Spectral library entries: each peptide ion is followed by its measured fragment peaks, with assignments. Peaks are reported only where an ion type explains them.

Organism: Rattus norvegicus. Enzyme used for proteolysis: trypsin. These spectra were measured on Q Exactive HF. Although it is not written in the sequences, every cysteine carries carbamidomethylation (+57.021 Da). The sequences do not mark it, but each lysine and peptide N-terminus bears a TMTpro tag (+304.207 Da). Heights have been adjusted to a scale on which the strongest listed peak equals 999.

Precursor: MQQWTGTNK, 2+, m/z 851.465
305.214 155 intact tag
408.260 75 a1
436.255 213 b1
451.320 147 y1
536.318 33 a2
564.313 199 b2
565.363 94 y2
664.378 62 a3
666.411 73 y3
692.372 288 b3
723.432 258 y4
824.479 289 y5
842.459 43 precursor-H2O²⁺
878.451 204 b4
961.492 20 b5-H2O
962.470 23 b5-NH3
979.499 159 b5
1010.559 210 y6
1036.521 65 b6
1121.591 47 y7-NH3
1138.616 67 y7
1249.649 46 y8-NH3
1251.611 65 b8
1266.676 82 y8
1701.923 999 precursor
Estimated probability: 99%

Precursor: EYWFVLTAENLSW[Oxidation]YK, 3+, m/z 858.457
120.081 324 immonium F
136.076 153 immonium Y
159.092 121 immonium W
173.092 49 TA internal
197.128 49 LT-H2O internal
215.139 38 LT internal
244.093 39 EN internal
305.214 66 intact tag
315.130 37 AEN internal
434.257 92 b1
451.320 409 y1
597.320 159 b2
614.383 301 y2
755.405 63 a3
783.400 558 b3
798.447 610 y3-H2O
816.459 51 y3
885.479 46 y4-H2O
902.474 71 a4
903.489 299 y4
930.468 999 b4
1001.543 38 a5
1016.577 45 y5
1029.537 772 b5
1130.618 50 y6
1142.621 251 b6
1225.658 154 b7-H2O
1243.668 130 b7
1296.694 86 b8-H2O
1670.873 62 b11
Estimated probability: 90%

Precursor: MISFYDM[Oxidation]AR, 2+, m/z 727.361
112.087 82 immonium R-NH3
120.081 481 immonium F
136.076 654 immonium Y
158.092 144 y1-NH3
175.119 585 y1
229.129 81 y2-NH3
246.156 237 y2
305.214 251 intact tag
329.193 999 y3-CH4SO
393.192 240 y3
408.260 136 a1
436.255 490 b1
521.345 95 a2
549.339 315 b2
618.360 80 b3-H2O
636.371 317 b3
755.445 238 a4
765.429 94 b4-H2O
783.440 433 b4
841.383 296 y7-CH4SO
918.508 244 a5
946.503 171 b5
954.469 343 y8-CH4SO
1033.535 234 a6
1061.530 581 b6
1144.566 101 b7-CH4SO
1453.711 753 precursor
Estimated probability: 99%

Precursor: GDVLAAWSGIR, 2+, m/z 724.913
158.092 19 y1-NH3
159.092 62 immonium W
175.119 86 y1
305.214 17 intact tag
328.199 15 y3-NH3
345.226 15 y3
362.236 10 b1
415.229 22 y4-NH3
432.256 20 y4
477.263 73 b2
576.332 47 b3
601.310 18 y5-NH3
618.336 21 y5
689.372 24 y6
689.416 54 b4
760.408 24 y7
760.454 70 b5
831.490 120 b6
873.493 48 y8
972.563 250 y9
989.575 11 a7
1017.570 18 b7
1070.565 14 y10-NH3
1087.590 35 y10
1104.601 11 b8
1161.621 15 b9
1448.819 999 precursor
Estimated probability: 99%